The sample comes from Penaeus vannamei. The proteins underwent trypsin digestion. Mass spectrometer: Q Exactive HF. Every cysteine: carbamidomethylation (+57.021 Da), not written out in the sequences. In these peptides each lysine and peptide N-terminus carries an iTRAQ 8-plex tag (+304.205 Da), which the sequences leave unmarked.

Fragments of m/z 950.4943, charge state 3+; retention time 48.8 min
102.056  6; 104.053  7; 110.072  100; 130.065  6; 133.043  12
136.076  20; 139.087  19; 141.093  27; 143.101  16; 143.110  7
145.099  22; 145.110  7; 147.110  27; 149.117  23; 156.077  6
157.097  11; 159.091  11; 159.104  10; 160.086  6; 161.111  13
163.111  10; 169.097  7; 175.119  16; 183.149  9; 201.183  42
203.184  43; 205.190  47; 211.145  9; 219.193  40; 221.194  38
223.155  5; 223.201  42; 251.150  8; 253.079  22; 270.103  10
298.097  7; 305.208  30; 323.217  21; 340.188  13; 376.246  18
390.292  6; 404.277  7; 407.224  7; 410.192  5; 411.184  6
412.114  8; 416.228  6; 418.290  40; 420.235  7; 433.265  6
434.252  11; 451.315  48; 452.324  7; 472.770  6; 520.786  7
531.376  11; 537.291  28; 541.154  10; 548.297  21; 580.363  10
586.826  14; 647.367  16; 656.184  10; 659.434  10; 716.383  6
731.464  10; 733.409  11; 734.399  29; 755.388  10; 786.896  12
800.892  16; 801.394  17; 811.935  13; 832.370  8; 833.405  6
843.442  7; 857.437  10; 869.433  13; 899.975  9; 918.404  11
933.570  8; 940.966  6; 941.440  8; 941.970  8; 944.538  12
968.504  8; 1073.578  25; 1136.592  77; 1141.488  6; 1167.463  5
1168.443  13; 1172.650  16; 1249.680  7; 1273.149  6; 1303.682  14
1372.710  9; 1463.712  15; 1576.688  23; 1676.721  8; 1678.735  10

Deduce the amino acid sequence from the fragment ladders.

The precursor, m/z 950.4943 with charge state 3+, has neutral mass 2848.461 Da.

y series, read from the C-terminus, starting from water plus a proton (19.018):
y1 451.315: +432.297 = K(+304.21)
y2 580.363: +129.048 = E
y4 869.433: +289.070 = a mass that would fit C(+57.02) + E
y5 968.504: +99.071 = V
y7 1136.592: +168.088 = a mass that would fit A + P
y8 1249.680: +113.088 = L/I
Delta (MH+ - last y): 1599.79 = an unread stretch

The b ladder begins at 1.007 (a proton) and is read from the N-terminus:
b1 376.246: +375.239 = A with the terminal +304.21
b2 433.265: +57.019 = G
b3 548.297: +115.032 = D
b4 647.367: +99.070 = V
b5 734.399: +87.032 = S
b7 944.538: +210.139 = a mass that would fit L/I + P
b8 1073.578: +129.040 = E
b9 1172.650: +99.072 = V
b10 1303.682: +131.032 = M
b11 1463.712: +160.030 = C(+57.02)

The complement of y 1249.680 lies 137.08 from b 1463.712: H

Combined: AGDVS[210.139]EVMCHL[168.088]V[289.070]EK. These steps give only the mass of each gap. I and L are not distinguished.

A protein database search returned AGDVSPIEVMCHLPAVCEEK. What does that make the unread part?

PI accounts for the 210.139 gap (calc. 210.137).
PA accounts for the 168.088 gap (calc. 168.090).
C[Carbamidomethyl]E accounts for the 289.070 gap (calc. 289.073).
Peptide mass: 2848.438 Da (calculated).

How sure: 0.90
Ion assignments:
ion	m/z
imm H	110.072
y7	1136.592
y1	451.315
b5	734.399
b8	1073.578
b3	548.297
b1	376.246
b12++ isotope	801.394
b9	1172.650
b12++	800.892
b4	647.367
b11	1463.712
b10	1303.682
y4	869.433
internal PIE	340.188
imm C(cam)	133.043
b7	944.538
b13++	857.437
y2	580.363
y5	968.504
y8	1249.680
imm M	104.053
imm E	102.056
b5-H2O	716.383
internal CHL	411.184
b2	433.265